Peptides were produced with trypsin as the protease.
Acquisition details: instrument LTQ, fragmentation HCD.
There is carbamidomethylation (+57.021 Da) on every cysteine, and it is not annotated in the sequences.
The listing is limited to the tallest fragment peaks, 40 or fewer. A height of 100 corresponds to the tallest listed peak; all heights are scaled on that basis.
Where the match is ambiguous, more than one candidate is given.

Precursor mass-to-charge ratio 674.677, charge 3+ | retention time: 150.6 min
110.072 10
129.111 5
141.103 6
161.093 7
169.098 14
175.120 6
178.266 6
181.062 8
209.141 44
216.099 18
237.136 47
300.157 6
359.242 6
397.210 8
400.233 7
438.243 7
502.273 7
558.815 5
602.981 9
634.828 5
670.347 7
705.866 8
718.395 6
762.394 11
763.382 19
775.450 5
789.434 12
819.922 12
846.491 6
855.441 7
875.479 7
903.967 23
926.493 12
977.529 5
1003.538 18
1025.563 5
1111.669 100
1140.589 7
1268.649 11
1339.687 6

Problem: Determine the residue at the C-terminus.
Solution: That is arginine (R).

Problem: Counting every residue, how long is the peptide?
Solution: Length: 20 residues.

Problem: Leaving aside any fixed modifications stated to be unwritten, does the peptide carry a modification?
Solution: No.

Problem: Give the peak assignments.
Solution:
immonium H	110.07
y1	175.12
b2	216.10
y3	359.24
PAID internal	397.21
y18 3+	602.98
y12 2+	634.83
y13 2+	670.35
y14 2+	705.87
y6	718.40
y15 2+	763.38
y7	789.43
y16 2+	819.92
y17 2+	855.44
y18 2+	903.97
y8	926.49
y9	1025.56
y10	1140.59
y12	1268.65
y13	1339.69

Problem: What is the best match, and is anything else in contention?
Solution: SQPAIDAAGADVHAMIDAIR (confidence 99%)
Likely interfering peptide: DALAMAYLVPQR (2+), giving b3 300.16, y3 400.23, y6 775.45, y7 846.49, y8 977.53